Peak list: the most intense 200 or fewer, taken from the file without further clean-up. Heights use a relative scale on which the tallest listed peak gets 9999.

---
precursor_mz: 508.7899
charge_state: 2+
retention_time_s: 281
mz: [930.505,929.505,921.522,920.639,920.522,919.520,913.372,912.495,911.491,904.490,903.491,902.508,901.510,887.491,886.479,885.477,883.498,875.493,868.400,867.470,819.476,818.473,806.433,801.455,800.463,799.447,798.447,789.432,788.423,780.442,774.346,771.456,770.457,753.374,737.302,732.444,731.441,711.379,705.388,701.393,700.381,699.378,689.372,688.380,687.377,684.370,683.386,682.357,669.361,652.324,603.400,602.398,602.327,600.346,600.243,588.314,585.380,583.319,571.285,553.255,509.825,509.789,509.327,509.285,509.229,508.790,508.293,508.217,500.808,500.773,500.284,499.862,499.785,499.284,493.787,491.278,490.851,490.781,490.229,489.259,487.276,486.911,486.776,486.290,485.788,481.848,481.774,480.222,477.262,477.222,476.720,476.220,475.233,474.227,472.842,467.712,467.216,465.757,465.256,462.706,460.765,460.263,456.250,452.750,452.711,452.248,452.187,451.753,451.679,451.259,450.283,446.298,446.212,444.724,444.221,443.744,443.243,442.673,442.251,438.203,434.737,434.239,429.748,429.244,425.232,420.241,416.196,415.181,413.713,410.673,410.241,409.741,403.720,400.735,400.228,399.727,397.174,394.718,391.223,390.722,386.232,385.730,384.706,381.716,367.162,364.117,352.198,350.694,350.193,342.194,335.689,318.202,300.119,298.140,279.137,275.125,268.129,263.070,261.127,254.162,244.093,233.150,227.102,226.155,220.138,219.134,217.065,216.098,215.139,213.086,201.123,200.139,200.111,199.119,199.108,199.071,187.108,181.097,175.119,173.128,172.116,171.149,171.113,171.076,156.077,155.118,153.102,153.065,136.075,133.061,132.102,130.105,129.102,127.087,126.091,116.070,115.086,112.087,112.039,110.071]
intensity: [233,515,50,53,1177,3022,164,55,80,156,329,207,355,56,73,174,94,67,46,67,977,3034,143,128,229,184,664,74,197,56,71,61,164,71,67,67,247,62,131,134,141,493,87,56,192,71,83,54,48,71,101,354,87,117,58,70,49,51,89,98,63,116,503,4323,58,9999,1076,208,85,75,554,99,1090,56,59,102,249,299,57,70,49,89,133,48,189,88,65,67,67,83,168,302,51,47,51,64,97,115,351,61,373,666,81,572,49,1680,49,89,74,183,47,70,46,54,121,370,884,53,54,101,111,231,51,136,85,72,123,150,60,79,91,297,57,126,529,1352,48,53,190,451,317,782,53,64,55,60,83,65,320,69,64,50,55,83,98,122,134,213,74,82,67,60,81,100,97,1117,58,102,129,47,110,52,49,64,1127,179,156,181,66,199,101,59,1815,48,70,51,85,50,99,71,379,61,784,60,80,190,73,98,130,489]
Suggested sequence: PTSERKVSL
Match confidence: near certain
Formula: C43H77N13O15; Precursor mass error: -0.9 ppm; Explained intensity: 61%; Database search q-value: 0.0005; Protein: Kinetochore protein NDC80 homolog (NDC80, O14777); Residues: 48-56; Precursor neutral mass: 1015.565 Da; Stretches of unproven order: none
Annotation:
112.087	Imm-R-NH3
132.102	y1
171.113	a2
172.116	a2 13C
181.097	b2-H2O
187.108	int(VS)
199.108	b2
200.111	b2 13C
201.123	y2-H2O
215.139	y4-NH3^2
219.134	y2
220.138	y2 13C
268.129	b3-H2O
318.202	y3
350.193	b6^2
350.694	b6^2 13C
390.722	b7-H2O^2
391.223	b7-H2O^2 13C
397.174	b4-H2O
399.727	b7^2
400.228	b7^2 13C
409.741	y7^2
410.241	y7^2 13C
415.181	b4
434.239	b8-H2O^2
434.737	b8-H2O^2 13C
443.243	b8^2
443.744	b8^2 13C
446.298	y4
451.259	y8-H2O^2
451.753	y8-NH3^2
460.263	y8^2
460.765	y8^2 13C
474.227	int(TSER)
499.785	precursor-H2O^2
500.284	precursor-H2O^2 13C
508.790	precursor^2
571.285	b5
602.398	y5
603.400	y5 13C
682.357	b6-NH3
699.378	b6
700.381	b6 13C
731.441	y6
732.444	y6 13C
770.457	a7
771.456	a7 13C
780.442	b7-H2O
798.447	b7
799.447	b7 13C
800.463	y7-H2O
818.473	y7
819.476	y7 13C
867.470	b8-H2O
885.477	b8
886.479	b8 13C
901.510	y8-H2O
902.508	y8-H2O 13C
919.520	y8
920.522	y8 13C
921.522	y8 13C2

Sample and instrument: organism=Homo sapiens. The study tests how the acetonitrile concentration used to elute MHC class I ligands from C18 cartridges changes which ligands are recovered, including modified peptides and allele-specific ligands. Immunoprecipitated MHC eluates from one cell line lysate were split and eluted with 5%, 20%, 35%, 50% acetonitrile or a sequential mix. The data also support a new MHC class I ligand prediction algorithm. Conditions of this sample: strain: LP-1; material: cell line MHC class I immunopeptides; extract: 35% acetonitrile C18 elution. Peptides analyzed as is, no protease digest. Precursors were fragmented using HCD; instrument: Q Exactive.